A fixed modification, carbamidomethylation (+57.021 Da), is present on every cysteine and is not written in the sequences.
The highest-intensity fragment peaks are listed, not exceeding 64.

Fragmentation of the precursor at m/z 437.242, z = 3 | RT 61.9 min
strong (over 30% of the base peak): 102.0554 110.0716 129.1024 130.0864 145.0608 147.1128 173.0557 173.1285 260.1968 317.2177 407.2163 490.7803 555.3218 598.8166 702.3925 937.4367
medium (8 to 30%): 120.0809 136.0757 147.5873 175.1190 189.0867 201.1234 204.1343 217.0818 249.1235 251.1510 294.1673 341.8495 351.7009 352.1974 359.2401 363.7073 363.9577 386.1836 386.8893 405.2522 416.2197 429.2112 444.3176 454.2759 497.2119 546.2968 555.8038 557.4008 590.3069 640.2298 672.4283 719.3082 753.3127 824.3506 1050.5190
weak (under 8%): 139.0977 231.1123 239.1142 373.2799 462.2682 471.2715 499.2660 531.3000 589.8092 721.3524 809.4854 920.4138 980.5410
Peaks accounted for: 147.1128 is y1; 260.1968 is y2; 373.2799 is y3; 444.3176 is y4; 557.4008 is y5; 672.4283 is y6; 809.4854 is y7; 462.2682 is y8^2; 490.7803 is y9^2; 598.8166 is y11^2; 201.1234 is b2; 753.3127 is b7; 937.4367 is b9; 1050.5190 is b10; 129.1024 is y1-18; 130.0864 is y1-17; 546.2968 is y10-18^2; 589.8092 is y11-18^2; 590.3069 is y11-17^2; 920.4138 is b9-17; 173.1285 is a2; 102.0554 is immonium E; 110.0716 is immonium H
Proposed peptide: ISEGNHDIALIK (prob. 0.99)
PTMs: none
Molecular formula: C57H96N16O19
Share of listed intensity explained: 45%
Cleavages seen: 11 of 11
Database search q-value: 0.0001
Neutral mass: 1308.704 Da
Residues whose order the peaks leave open: none

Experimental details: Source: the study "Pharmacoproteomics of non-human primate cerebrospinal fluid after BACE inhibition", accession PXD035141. Species: Macaca mulatta. Sample details: material: cerebrospinal fluid. The protease here was trypsin. Tandem mass spectra were obtained on Q Exactive by means of HCD fragmentation.